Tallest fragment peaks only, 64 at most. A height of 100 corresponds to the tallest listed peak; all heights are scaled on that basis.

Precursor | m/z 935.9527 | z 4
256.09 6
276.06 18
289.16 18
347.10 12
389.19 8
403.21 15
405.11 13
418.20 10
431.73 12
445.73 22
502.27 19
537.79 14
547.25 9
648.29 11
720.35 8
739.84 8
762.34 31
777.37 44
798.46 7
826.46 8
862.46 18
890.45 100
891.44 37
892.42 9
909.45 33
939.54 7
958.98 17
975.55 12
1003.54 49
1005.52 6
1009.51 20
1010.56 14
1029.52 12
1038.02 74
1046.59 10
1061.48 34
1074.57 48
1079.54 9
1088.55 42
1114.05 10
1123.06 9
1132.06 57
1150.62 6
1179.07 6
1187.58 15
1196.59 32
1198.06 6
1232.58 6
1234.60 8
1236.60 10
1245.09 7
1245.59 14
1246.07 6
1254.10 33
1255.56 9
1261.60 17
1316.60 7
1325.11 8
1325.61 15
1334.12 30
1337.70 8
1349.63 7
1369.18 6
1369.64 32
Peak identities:
mz,ion
289.16,y2 +NR
418.20,y3 +E
547.25,y4 +E
648.29,y5 +T
762.34,y6 +N
1061.48,y9 +GLE
1261.60,y11 +SI
909.45,y16^2+
958.98,y17^2+ +V
1009.51,y18^2+ +T
1038.02,y19^2+ +G
1088.55,y20^2+ +T
1132.06,y21^2+ +S
1196.59,y22^2+ +E
1254.10,y23^2+ +D
1334.12,y24^2+ +C[+57.0215]
1369.64,y25^2+ +A
403.21,b3 +M[+15.9949]VR
720.35,b6 +PGY
777.37,b7 +G
389.19,b7^2+
890.45,b8 +L
445.73,b8^2+
1003.54,b9 +L
502.27,b9^2+
1074.57,b10 +A
537.79,b10^2+
1234.60,b11 +C[+57.0215]
1349.63,b12 +D
739.84,b13^2+ +E
1369.18,b26^2+
1029.52,y19-NH3^2+
1079.54,y20-H2O^2+
1123.06,y21-H2O^2+
1187.58,y22-H2O^2+
1245.09,y23-H2O^2+
1245.59,y23-NH3^2+
1325.11,y24-H2O^2+
1325.61,y24-NH3^2+
826.46,b8-CH4SO
939.54,b9-CH4SO
862.46,a8
975.55,a9
1046.59,a10
276.06,internal-C[+57.0215]D
347.10,internal-AC[+57.0215]D
405.11,internal-C[+57.0215]DE
Potential peptides:
1. M[+15.9949]VRPGYGLLAC[+57.0215]DESTGTVGTRLESIGLENTEENR (confidence 99%)
Chemical formula: C154H254N46O58S2
Mass error: +0.9 ppm
Explained intensity: 86%
Cleavages seen: 22 of 33
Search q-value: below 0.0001
Observed mass: 3739.782 Da
Residues whose order the peaks leave open: M1-R3, P4-Y6, G19-E23, S24-I25, L27-E28, N33-R34

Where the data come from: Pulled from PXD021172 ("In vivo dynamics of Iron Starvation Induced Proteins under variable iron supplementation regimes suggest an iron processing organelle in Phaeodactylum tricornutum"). The biological source of the sample is Phaeodactylum tricornutum. Sample conditions: material: cells. The enzyme used for digestion was trypsin. For these measurements the instrument was Q Exactive Plus.